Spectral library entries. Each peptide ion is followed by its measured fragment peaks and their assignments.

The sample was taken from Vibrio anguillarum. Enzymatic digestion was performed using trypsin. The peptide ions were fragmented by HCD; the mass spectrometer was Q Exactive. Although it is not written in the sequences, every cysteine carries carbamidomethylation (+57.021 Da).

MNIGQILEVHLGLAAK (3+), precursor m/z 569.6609
(120.081 18) (125.071 7) (129.066 12)
(129.102 35)[y1-H2O+] (130.086 27)[y1-NH3+] (136.076 11)
(141.066 3) (141.102 7) (143.081 6)
(143.118 9) (145.097 3)[y3++] (147.113 41)[y1+]
(152.034 6) (153.066 2) (155.118 7)
(159.113 46) (169.061 20) (171.113 9)
(173.075 2) (173.092 3) (173.129 8)
(175.119 5) (179.048 11) (181.061 5)
(183.113 12) (186.087 76) (186.124 8)
(187.108 11) (191.085 2) (196.144 2)
(197.129 9) (198.087 3) (199.181 10)
(200.139 35)[y2-H2O+] (201.069 37) (201.123 18)[y2-NH3+]
(211.108 7) (213.159 2) (214.119 7)
(214.155 8) (215.139 5) (218.096 6)[a2+]
(218.150 16)[y2+] (219.080 5) (219.149 3)
(226.082 3) (227.176 8) (228.135 14)
(229.064 32)[b2-NH3+] (229.119 9) (242.150 11)[internal GLA]
(243.134 12) (244.093 19) (246.078 2)
(246.091 100)[b2+] (246.156 6) (246.181 7)
(251.150 3) (254.150 3) (268.129 3)
(271.103 3) (271.176 3)[y3-H2O+] (276.101 40)
(279.134 3) (285.156 3)[internal NIG] (289.187 10)[y3+]
(299.172 41)[internal IGQ] (314.154 7) (315.130 2)
(326.154 11) (341.110 2) (342.203 2)[internal LEV]
(343.161 9) (355.125 3) (367.234 6)
(371.175 2) (399.169 3)[b4-NH3+] (412.257 3)[internal IGQI]
(416.197 2)[b4+] (421.256 2)[internal HLGL] (430.193 2)
(459.293 14)[y5+] (479.262 2)[internal LEVH] (530.266 2)
(572.379 8)[y6+] (592.346 6) (618.309 2)
(649.368 2) (675.903 2) (682.390 3)
(702.395 2) (709.435 17)[y7+] (746.370 2)
(748.376 2) (808.507 11)[y8+] (833.486 2)
(851.321 2) (937.547 10)[y9+] (1050.636 11)[y10+]
(1163.716 2)[y11+]
Reliability: 99%

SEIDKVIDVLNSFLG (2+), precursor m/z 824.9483
(120.081 100)[imm F] (126.055 3) (129.102 14)
(136.076 3) (139.050 2) (154.050 3)
(156.077 4) (157.061 3) (171.076 5)
(174.087 5)[internal NS-CO] (183.113 3) (183.150 3)
(184.072 22)[internal NS-H2O] (185.165 4)[internal VI-CO] (187.108 6)[internal DV-CO]
(189.087 19)[a2+] (189.123 27)[y2+] (197.129 2)
(199.072 3)[b2-H2O+] (202.082 21)[internal NS] (207.113 15)[internal SF-CO]
(213.088 3) (213.160 6)[internal VI] (215.103 6)[internal DV]
(217.082 46)[b2+] (226.119 4) (228.134 16)[internal LN]
(229.118 6)[internal ID] (230.114 21) (231.098 2)
(233.165 16)[internal FL-CO] (235.108 15)[internal SF] (244.129 10)[internal DK]
(261.160 13)[internal FL] (280.130 5) (296.103 2)
(297.156 20)[internal LNS-H2O] (303.146 3) (304.130 5)
(315.166 10)[internal LNS] (321.157 3) (325.188 3)
(327.204 3)[internal VLN] (328.187 11)[internal VID] (330.165 7)[b3+]
(331.140 7)[internal NSF-H2O] (332.125 4) (336.193 4)[y3+]
(339.203 2) (343.199 3)[internal DKV] (348.192 5)[internal SFL]
(349.151 23)[internal NSF] (357.213 6)[internal IDK] (396.225 3)
(416.231 4) (417.213 6) (427.256 3)[internal VIDV]
(434.242 3) (441.273 3)[internal IDVL] (442.230 2)[internal DVLN]
(444.225 4) (445.190 9)[b4+] (450.738 7)[b8++]
(456.282 8)[internal IDKV] (462.237 7)[internal LNSF] (486.277 6)
(500.272 11)[b9++] (511.251 4) (529.264 2)
(555.353 2) (556.814 3)[b10++] (569.367 4)
(571.311 4) (573.287 8)[b5+] (575.320 2)
(613.837 5)[b11++] (626.351 3) (644.362 3)[a6+]
(648.346 20)[b12-H2O++] (654.347 8)[b6-H2O+] (657.351 16)[b12++]
(668.436 2) (670.377 5) (672.357 27)[b6+]
(684.394 3) (699.372 3) (757.444 3)[a7+]
(767.435 2)[b7-H2O+] (783.460 6) (785.440 20)[b7+]
(882.462 3)[b8-H2O+] (896.549 2) (898.524 3)
(900.468 17)[b8+] (981.529 4)[b9-H2O+] (999.537 38)[b9+]
(1013.555 3) (1112.622 15)[b10+] (1295.681 5)[b12-H2O+]
(1313.685 2)[b12+]
Reliability: 99%

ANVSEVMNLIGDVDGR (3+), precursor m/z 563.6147
(119.049 2) (120.081 23) (129.066 2)
(129.102 9) (130.050 44) (130.086 6)
(136.076 45) (141.066 11) (141.102 3)
(142.123 7) (147.077 47) (147.113 7)
(152.034 2) (155.081 7) (155.118 5)
(157.134 2) (158.093 18)[a2+] (159.077 2)
(169.061 18)[b2-NH3+] (169.097 7)[internal VS-H2O] (169.134 2)
(172.108 3) (173.092 5) (173.129 45)
(175.119 19)[y1+] (183.113 7) (184.072 5)
(186.087 68)[b2+] (186.124 2)[internal NV-CO] (187.108 6)[internal VS]
(187.144 8) (189.087 2)[internal SE-CO] (197.129 5)
(198.087 2) (199.181 2) (200.103 3)
(200.140 9)[internal NL-CO] (201.123 21)[internal EV-CO] (202.082 6)
(203.121 2)[internal VM-CO] (214.119 3)[internal NV] (215.104 2)[internal DV]
(215.115 7)[y2-NH3+] (215.139 7) (217.082 14)[internal SE]
(218.114 8) (228.134 8)[internal NL] (229.119 8)[internal EV]
(231.116 2)[internal VM] (232.141 100)[y2+] (233.129 5)
(240.135 8) (245.126 2) (246.091 18)[internal MN]
(251.103 3) (255.109 2) (261.124 2)
(271.140 2) (272.124 3)[internal GDV] (272.161 5)
(273.119 3) (279.098 3) (283.140 2)
(285.156 12)[b3+] (286.140 2)[internal IGD] (287.135 2)
(298.140 8)[internal VSE-H2O] (298.177 6) (307.679 2)
(316.150 10)[internal VSE] (330.141 5)[y3-NH3+] (337.151 2)
(339.203 2) (342.148 2) (345.160 3)[internal VMN]
(347.168 9)[y3+] (359.175 3)[internal MNL] (375.236 3)
(378.167 2) (397.246 2) (419.190 2)
(446.236 28)[y4+] (446.268 2) (483.222 6)[b5-H2O+]
(501.232 6)[b5+] (513.922 2) (529.178 26)
(543.313 2) (553.223 2) (561.267 11)[y5+]
(583.273 2)[b6-NH3+] (600.301 2)[b6+] (618.285 65)[y6+]
(731.370 18)[y7+] (844.453 3)[y8+] (845.379 3)[b8+]
(938.651 2) (959.477 2) (994.950 2)
(1258.128 2)
Reliability: 99%